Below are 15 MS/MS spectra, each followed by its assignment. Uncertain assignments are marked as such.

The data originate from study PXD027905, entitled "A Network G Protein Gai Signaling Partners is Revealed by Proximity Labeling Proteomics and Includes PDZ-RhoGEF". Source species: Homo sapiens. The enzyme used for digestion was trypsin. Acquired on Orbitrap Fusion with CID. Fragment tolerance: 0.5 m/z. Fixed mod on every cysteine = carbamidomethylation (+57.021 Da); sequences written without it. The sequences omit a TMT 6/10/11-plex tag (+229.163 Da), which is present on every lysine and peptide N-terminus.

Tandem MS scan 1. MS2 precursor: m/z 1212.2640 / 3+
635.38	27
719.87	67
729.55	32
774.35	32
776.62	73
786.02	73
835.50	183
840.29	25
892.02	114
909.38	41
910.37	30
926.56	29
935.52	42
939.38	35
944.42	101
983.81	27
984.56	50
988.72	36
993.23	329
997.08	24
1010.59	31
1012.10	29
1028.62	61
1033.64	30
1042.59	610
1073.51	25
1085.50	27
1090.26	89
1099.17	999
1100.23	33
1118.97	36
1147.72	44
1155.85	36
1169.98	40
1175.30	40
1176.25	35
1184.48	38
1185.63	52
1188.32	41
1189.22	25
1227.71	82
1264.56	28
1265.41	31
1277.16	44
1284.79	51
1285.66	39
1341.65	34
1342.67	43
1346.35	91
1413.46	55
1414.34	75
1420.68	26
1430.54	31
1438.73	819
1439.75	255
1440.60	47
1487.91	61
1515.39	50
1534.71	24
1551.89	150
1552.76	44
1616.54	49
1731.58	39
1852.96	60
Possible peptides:
* DNPHFENGETSIVISDVLPGGPADGLLQENDR (prob. 99%)
Modifications: only the fixed ones
Source protein: Tight junction protein 2 (TJP2, Q9UDY2)
Measured neutral mass: 3633.770 Da
Fragment matches: 635.38 = b9(2+); 719.87 = y14(2+); 774.35 = y6; 786.02 = b12(2+); 835.50 = b13(2+); 892.02 = b14(2+); 926.56 = y8-H2O; 935.52 = b15(2+); 944.42 = y8; 993.23 = b16(2+); 1042.59 = b17(2+); 1099.17 = b18(2+); 1147.72 = b19(2+); 1227.71 = y11; 1284.79 = y12; 1285.66 = y12 iso1; 1341.65 = y13; 1342.67 = a10; 1346.35 = b24(2+); 1420.68 = y14-H2O; 1438.73 = y14; 1487.91 = b27(2+); 1551.89 = y15; 1616.54 = b29(2+)

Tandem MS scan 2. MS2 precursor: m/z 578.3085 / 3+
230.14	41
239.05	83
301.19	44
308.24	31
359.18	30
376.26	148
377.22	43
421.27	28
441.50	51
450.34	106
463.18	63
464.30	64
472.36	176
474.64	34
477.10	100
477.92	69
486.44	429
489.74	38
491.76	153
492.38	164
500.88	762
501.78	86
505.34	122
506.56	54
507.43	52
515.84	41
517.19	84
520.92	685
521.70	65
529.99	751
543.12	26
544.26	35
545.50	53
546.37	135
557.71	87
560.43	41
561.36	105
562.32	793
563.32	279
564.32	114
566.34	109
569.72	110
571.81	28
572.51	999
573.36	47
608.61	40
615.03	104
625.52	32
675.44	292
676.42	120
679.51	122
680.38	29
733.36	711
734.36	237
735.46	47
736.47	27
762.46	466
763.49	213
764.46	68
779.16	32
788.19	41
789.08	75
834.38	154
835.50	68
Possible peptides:
* ASETDTHSIGEK (prob. 99%)
Modifications: only the fixed ones
Source protein: BCL2/adenovirus E1B 19 kDa protein-interacting protein 3 (BNIP3, Q12983)
Measured neutral mass: 1731.904 Da
Fragment matches: 301.19 = b1; 376.26 = y1; 377.22 = y1 iso1; 450.34 = y6(2+); 486.44 = b7(2+); 491.76 = y7-H2O(2+); 500.88 = y7(2+); 505.34 = y2; 517.19 = b3; 520.92 = b8-H2O(2+); 529.99 = b8(2+); 562.32 = y3; 563.32 = y3 iso1; 572.51 = precursor-H2O(3+); 615.03 = b10(2+); 675.44 = y4; 676.42 = y4 iso1; 679.51 = b11(2+); 733.36 = b5; 734.36 = b5 iso1; 762.46 = y5; 763.49 = y5 iso1; 834.38 = b6; 835.50 = b6 iso1

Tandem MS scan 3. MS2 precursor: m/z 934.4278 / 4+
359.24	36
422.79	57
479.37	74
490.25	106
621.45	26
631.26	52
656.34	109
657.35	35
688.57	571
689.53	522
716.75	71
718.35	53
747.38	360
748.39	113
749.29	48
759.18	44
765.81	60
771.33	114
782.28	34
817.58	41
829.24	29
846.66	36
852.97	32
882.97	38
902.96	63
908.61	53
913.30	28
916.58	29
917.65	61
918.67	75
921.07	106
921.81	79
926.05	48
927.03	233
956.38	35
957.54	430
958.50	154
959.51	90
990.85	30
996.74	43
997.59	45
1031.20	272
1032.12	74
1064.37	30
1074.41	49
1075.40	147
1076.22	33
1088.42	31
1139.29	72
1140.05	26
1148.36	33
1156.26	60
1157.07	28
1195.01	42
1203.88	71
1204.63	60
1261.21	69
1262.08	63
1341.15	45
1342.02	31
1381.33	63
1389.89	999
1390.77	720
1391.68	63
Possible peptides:
* EMPCPLPCDEESPEAELHNHGIQINSCSVR (prob. 90%)
Modifications: only the fixed ones
Source protein: Nuclear autoantigen Sp-100 (SP100, P23497)
Measured neutral mass: 3733.682 Da
Fragment matches: 359.24 = b1; 490.25 = b2; 747.38 = b4; 748.39 = b4 iso1; 927.03 = y24(3+); 957.54 = b6; 958.50 = b6 iso1; 1031.20 = y18(2+); 1139.29 = y20(2+); 1203.88 = y21(2+); 1261.21 = y22(2+); 1341.15 = y23(2+); 1389.89 = y24(2+)

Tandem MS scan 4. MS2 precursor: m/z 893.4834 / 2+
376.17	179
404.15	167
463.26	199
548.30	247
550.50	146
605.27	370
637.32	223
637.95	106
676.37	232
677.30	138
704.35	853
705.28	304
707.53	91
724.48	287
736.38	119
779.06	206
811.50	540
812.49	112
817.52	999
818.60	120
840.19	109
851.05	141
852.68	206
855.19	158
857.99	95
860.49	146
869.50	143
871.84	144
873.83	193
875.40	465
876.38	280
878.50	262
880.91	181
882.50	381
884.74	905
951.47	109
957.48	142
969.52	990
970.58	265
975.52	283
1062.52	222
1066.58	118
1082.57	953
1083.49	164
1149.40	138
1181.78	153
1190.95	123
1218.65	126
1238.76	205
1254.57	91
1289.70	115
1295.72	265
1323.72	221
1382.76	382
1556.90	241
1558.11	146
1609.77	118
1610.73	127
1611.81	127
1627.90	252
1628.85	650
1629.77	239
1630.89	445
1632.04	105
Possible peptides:
* SSSGGVLSASSSSSK (prob. 99%)
Modifications: only the fixed ones
Source protein: Ataxin-7 (ATXN7, O15265)
Measured neutral mass: 1784.952 Da
Fragment matches: 376.17 = a2 or y1; 404.15 = b2; 463.26 = a3 or y2; 548.30 = b4; 550.50 = y3; 605.27 = b5; 637.32 = y4; 676.37 = a6; 704.35 = b6; 705.28 = b6 iso1; 724.48 = y5; 811.50 = y6; 812.49 = y6 iso1; 817.52 = b7; 818.60 = b7 iso1; 882.50 = y7; 884.74 = precursor-H2O(2+); 951.47 = y8-H2O; 957.48 = b9-H2O; 969.52 = y8; 970.58 = y8 iso1; 975.52 = b9; 1062.52 = b10; 1082.57 = y9; 1083.49 = y9 iso1; 1181.78 = y10; 1218.65 = b12-H2O; 1238.76 = y11; 1295.72 = y12; 1323.72 = b13; 1382.76 = y13

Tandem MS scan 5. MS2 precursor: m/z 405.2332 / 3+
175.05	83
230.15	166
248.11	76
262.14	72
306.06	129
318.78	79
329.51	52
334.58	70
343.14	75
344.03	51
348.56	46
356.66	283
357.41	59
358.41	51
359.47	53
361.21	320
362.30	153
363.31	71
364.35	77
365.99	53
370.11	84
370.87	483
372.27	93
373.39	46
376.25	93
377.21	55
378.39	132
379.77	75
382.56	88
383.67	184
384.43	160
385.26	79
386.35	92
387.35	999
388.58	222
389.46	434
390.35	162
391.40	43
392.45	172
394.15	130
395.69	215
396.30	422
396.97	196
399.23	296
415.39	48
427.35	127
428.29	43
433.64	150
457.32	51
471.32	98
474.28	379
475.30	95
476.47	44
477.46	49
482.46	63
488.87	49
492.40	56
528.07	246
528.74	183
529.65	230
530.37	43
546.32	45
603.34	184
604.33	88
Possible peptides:
* GTSAGHLVSR (prob. 99%)
Modifications: only the fixed ones
Source protein: Protocadherin gamma-C3 (PCDHGC3, Q9UN70)
Measured neutral mass: 1212.678 Da
Fragment matches: 175.05 = y1; 262.14 = y2; 361.21 = y3; 370.87 = b6(2+); 427.35 = b7(2+); 474.28 = y4; 546.32 = b4; 603.34 = b5; 604.33 = b5 iso1

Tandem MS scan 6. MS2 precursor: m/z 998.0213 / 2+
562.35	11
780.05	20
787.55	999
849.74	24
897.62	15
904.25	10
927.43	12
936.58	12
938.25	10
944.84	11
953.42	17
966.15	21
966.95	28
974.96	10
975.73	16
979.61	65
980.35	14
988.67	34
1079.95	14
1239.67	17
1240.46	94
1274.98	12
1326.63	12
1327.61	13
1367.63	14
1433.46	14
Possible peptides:
* EEPTTTLPSM(ox)GETK (prob. 60%)
* none of these (prob. 40%)
Measured neutral mass: 1994.028 Da
Fragment matches: 787.55 = b5

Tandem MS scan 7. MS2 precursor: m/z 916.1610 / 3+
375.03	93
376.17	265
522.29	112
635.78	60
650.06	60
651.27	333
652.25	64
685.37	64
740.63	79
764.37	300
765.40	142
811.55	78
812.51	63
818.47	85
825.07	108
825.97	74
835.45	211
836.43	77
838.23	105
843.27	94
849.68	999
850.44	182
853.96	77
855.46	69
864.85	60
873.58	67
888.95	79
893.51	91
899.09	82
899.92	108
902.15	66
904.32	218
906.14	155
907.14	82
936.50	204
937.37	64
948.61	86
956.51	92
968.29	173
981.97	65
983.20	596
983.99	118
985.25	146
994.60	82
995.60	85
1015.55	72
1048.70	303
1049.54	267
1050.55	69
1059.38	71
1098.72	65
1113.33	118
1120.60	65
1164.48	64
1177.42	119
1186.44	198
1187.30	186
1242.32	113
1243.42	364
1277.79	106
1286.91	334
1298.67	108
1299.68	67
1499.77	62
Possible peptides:
* LQVIQCIDVAEQALTALEM(ox)LSR (prob. 99%)
Modifications: oxidation on M19
Source protein: E3 ubiquitin-protein ligase TRIP12 (TRIP12, Q14669)
Measured neutral mass: 2745.461 Da
Fragment matches: 522.29 = y4; 651.27 = y5; 652.25 = y5 iso1; 685.37 = b10(2+); 764.37 = y6; 765.40 = y6 iso1; 811.55 = b5; 818.47 = y7-NH3; 835.45 = y7; 836.43 = y7 iso1; 849.68 = b13(2+); 888.95 = y16(2+); 906.14 = b14(2+); 936.50 = y8; 937.37 = y8 iso1; 956.51 = b15(2+); 968.29 = y17(2+); 983.20 = b16-H2O(2+); 1048.70 = b17(2+); 1049.54 = y9; 1050.55 = y9 iso1; 1113.33 = b18(2+); 1120.60 = y10; 1186.44 = b19(2+); 1243.42 = b20(2+); 1277.79 = b21-H2O(2+); 1286.91 = b21(2+); 1298.67 = b9; 1299.68 = b9 iso1

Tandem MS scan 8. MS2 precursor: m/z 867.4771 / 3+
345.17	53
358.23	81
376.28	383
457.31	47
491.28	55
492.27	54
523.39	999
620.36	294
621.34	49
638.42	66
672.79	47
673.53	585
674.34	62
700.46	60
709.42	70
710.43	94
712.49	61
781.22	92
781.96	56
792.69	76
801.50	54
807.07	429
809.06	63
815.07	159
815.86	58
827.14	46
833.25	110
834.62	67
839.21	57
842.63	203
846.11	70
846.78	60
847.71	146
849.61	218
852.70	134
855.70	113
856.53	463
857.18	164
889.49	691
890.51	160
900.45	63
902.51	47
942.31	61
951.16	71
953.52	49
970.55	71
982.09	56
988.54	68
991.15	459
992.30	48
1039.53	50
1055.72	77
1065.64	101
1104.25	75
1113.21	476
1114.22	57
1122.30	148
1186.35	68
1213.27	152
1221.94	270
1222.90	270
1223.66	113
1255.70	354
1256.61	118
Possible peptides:
* QLTQTTHTDKVPGDEDK (prob. 99%)
Modifications: only the fixed ones
Source protein: Proliferation marker protein Ki-67 (MKI67, P46013)
Measured neutral mass: 2599.409 Da
Fragment matches: 358.23 = b1; 376.28 = y1; 491.28 = y2; 620.36 = y3; 621.34 = y3 iso1; 673.53 = y8(2+); 700.46 = b4; 781.22 = y10(2+); 801.50 = b5; 807.07 = b10(2+); 847.71 = b11-H2O(2+); 856.53 = b11(2+); 889.49 = y6; 890.51 = y6 iso1; 900.45 = y12(2+); 902.51 = b6; 951.16 = y13(2+); 970.55 = y7-H2O; 988.54 = y7; 991.15 = b14(2+); 1039.53 = b7; 1055.72 = b15(2+); 1065.64 = y15(2+); 1113.21 = b16(2+); 1122.30 = y16(2+); 1255.70 = b9; 1256.61 = b9 iso1

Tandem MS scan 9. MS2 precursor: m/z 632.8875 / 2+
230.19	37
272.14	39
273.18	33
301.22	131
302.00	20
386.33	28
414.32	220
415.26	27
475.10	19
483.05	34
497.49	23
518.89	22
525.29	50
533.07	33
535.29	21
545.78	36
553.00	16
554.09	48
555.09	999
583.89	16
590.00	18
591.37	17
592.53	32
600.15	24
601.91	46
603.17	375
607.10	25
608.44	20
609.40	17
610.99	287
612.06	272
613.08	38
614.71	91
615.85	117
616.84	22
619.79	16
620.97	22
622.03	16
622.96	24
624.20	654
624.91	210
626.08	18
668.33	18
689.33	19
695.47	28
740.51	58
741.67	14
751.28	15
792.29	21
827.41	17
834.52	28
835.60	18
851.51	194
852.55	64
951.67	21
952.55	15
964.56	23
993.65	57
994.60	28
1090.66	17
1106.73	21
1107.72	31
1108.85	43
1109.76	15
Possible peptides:
* ALPQTPRPR (prob. 98%)
Modifications: only the fixed ones
Source protein: Serine/arginine repetitive matrix protein 2 (SRRM2, Q9UQ35)
Measured neutral mass: 1263.760 Da
Fragment matches: 272.14 = y2; 301.22 = b1; 386.33 = a2; 414.32 = b2; 415.26 = b2 iso1; 525.29 = y4; 608.44 = y5-H2O; 624.20 = precursor-H2O(2+); 740.51 = b5; 741.67 = b5 iso1; 834.52 = y7-NH3; 835.60 = y7-NH3 iso1; 851.51 = y7; 852.55 = y7 iso1; 964.56 = y8; 993.65 = b7; 994.60 = b7 iso1; 1090.66 = b8

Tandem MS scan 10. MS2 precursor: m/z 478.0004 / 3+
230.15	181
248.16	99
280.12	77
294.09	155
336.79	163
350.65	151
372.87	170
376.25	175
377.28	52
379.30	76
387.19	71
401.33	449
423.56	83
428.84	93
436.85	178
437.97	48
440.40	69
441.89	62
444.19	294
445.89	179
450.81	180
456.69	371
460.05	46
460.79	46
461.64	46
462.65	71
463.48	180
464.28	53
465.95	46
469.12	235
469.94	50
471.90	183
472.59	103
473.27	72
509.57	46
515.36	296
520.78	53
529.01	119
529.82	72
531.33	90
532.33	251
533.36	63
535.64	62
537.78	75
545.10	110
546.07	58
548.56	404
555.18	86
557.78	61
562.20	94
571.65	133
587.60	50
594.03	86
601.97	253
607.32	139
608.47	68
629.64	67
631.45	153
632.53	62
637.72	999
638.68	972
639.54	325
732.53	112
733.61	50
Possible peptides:
* KITVGVK (prob. 98%)
Modifications: only the fixed ones
Source protein: Small ribosomal subunit protein eS4, Y isoform 1 (RPS4Y1, P22090)
Measured neutral mass: 1430.979 Da
Fragment matches: 376.25 = y1; 377.28 = y1 iso1; 401.33 = b3(2+); 423.56 = y6(2+); 450.81 = b4(2+); 515.36 = y3-NH3; 529.01 = b6(2+); 532.33 = y3; 533.36 = y3 iso1; 587.60 = b1; 631.45 = y4; 632.53 = y4 iso1; 732.53 = y5; 733.61 = y5 iso1

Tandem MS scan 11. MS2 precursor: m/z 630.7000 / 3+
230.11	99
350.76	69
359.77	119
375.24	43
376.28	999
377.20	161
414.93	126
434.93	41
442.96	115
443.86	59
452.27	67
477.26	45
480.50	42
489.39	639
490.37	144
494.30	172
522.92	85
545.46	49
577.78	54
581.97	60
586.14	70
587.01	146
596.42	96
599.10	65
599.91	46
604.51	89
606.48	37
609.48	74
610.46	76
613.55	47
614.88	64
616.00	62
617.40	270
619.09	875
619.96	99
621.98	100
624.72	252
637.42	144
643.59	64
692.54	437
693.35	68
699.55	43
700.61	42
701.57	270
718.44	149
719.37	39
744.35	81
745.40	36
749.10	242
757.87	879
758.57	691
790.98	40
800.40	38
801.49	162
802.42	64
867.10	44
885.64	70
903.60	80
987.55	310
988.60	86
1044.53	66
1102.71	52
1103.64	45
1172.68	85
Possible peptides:
* VLSNTGWGQTQIK (prob. 99%)
Modifications: only the fixed ones
Source protein: Trinucleotide repeat-containing gene 6B protein (TNRC6B, Q9UPQ9)
Measured neutral mass: 1889.078 Da
Fragment matches: 359.77 = y4(2+); 376.28 = y1; 377.20 = y1 iso1; 452.27 = y6(2+); 489.39 = y2; 490.37 = y2 iso1; 494.30 = b7(2+); 522.92 = b8(2+); 545.46 = y7(2+); 577.78 = b9-H2O(2+); 587.01 = b9(2+); 617.40 = y3; 637.42 = b10(2+); 692.54 = b11-H2O(2+); 701.57 = b11(2+); 718.44 = y4; 719.37 = y4 iso1; 744.35 = b5; 745.40 = b5 iso1; 749.10 = b12-H2O(2+); 757.87 = b12(2+); 801.49 = b6; 802.42 = b6 iso1; 903.60 = y6; 987.55 = b7; 988.60 = b7 iso1; 1044.53 = b8; 1172.68 = b9

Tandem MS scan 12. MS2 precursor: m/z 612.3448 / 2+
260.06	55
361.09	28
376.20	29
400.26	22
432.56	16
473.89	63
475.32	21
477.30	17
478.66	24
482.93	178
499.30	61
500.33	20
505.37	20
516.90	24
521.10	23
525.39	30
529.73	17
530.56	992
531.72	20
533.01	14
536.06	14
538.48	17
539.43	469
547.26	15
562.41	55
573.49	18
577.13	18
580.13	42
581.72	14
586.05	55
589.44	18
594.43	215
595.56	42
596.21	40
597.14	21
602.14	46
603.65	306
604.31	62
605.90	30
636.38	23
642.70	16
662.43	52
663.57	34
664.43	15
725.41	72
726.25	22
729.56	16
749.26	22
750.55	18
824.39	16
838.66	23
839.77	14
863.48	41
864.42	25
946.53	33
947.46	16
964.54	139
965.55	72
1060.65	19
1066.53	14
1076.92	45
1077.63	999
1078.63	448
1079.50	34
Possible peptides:
* RLYSNWR (prob. 90%)
Modifications: only the fixed ones
Source protein: FACT complex subunit SPT16 (SUPT16H, Q9Y5B9)
Measured neutral mass: 1222.675 Da
Fragment matches: 361.09 = y2; 475.32 = y3; 499.30 = b2; 500.33 = b2 iso1; 562.41 = y4; 603.65 = precursor-H2O(2+); 662.43 = b3; 725.41 = y5; 726.25 = y5 iso1; 863.48 = b5; 864.42 = b5 iso1

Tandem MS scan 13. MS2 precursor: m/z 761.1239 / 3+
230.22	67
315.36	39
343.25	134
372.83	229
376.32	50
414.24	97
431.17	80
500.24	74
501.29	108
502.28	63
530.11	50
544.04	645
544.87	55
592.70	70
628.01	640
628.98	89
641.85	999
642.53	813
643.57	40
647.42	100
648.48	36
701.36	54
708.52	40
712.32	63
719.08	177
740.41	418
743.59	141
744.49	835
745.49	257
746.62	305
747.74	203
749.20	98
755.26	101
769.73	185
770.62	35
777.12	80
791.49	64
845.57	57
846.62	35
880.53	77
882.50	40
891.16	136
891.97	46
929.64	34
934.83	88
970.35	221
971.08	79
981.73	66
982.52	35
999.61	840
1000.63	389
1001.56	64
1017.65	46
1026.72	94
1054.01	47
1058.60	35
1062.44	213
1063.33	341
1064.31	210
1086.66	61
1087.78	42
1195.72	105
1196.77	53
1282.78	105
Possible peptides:
* LASPMKPVPGTPPSSK (prob. 99%)
Modifications: only the fixed ones
Source protein: Mediator of RNA polymerase II transcription subunit 1 (MED1, Q15648)
Measured neutral mass: 2280.350 Da
Fragment matches: 315.36 = a1; 343.25 = b1; 372.83 = y5(2+); 376.32 = y1; 414.24 = b2; 500.24 = y8(2+); 501.29 = b3; 544.04 = b6(2+); 641.85 = b8(2+); 647.42 = y4; 648.48 = y4 iso1; 719.08 = b10(2+); 744.49 = y5; 745.49 = y5 iso1; 755.26 = precursor-H2O(3+); 769.73 = b11(2+); 777.12 = y11(2+); 845.57 = y6; 846.62 = y6 iso1; 891.16 = y13(2+); 934.83 = y14(2+); 970.35 = y15(2+); 999.61 = y8; 1000.63 = y8 iso1; 1086.66 = b6; 1087.78 = b6 iso1; 1195.72 = y10; 1196.77 = y10 iso1; 1282.78 = b8

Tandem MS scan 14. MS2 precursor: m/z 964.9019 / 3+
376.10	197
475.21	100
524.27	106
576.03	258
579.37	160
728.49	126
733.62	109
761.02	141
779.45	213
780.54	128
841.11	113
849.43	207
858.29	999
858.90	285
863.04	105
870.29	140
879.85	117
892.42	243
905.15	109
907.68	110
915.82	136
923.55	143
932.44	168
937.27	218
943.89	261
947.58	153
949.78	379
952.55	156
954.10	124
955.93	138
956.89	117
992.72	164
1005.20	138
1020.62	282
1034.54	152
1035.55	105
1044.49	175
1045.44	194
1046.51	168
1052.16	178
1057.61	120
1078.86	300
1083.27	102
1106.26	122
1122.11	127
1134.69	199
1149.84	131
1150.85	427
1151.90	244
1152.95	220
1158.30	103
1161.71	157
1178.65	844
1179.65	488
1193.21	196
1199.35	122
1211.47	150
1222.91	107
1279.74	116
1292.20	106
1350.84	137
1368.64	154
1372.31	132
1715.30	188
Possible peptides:
* SFDTVIGAGTPPGLAEPLLVVRPK (prob. 98%)
Modifications: only the fixed ones
Source protein: Pecanex-like protein 3 (PCNX3, Q9H6A9)
Measured neutral mass: 2891.684 Da
Fragment matches: 376.10 = y1; 576.03 = y8(2+); 579.37 = b3; 728.49 = y4; 761.02 = y12(2+); 779.45 = b5; 780.54 = b5 iso1; 858.29 = y14(2+); 863.04 = b16-H2O(2+); 892.42 = b6; 937.27 = y16(2+); 949.78 = b7; 1020.62 = b8; 1057.61 = y19(2+); 1083.27 = b20(2+); 1150.85 = y8; 1151.90 = y8 iso1; 1178.65 = b10; 1179.65 = b10 iso1; 1279.74 = y9; 1350.84 = y10; 1715.30 = y14

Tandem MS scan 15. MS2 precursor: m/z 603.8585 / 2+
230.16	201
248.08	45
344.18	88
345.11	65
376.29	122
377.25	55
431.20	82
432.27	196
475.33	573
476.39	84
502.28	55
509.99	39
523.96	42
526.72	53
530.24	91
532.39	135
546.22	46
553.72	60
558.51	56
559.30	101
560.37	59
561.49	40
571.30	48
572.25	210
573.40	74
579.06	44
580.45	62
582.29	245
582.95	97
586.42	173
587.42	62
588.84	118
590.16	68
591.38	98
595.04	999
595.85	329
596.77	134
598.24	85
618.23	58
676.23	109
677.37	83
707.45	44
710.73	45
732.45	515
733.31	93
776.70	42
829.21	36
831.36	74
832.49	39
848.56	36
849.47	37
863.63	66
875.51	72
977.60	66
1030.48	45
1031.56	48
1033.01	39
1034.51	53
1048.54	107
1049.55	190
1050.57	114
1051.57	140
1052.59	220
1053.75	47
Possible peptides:
* NSVDSVK (prob. 80%)
* NSVSDVK (prob. 10%)
The order of two neighbouring residues is in doubt.
Measured neutral mass: 1205.702 Da
Fragment matches, assuming the first: 344.18 = b1; 376.29 = y1; 431.20 = b2; 432.27 = y6(2+); 475.33 = y2; 476.39 = y2 iso1; 502.28 = a3; 530.24 = b3; 595.04 = precursor-H2O(2+); 677.37 = y4; 732.45 = b5; 733.31 = b5 iso1; 831.36 = b6; 832.49 = b6 iso1; 863.63 = y6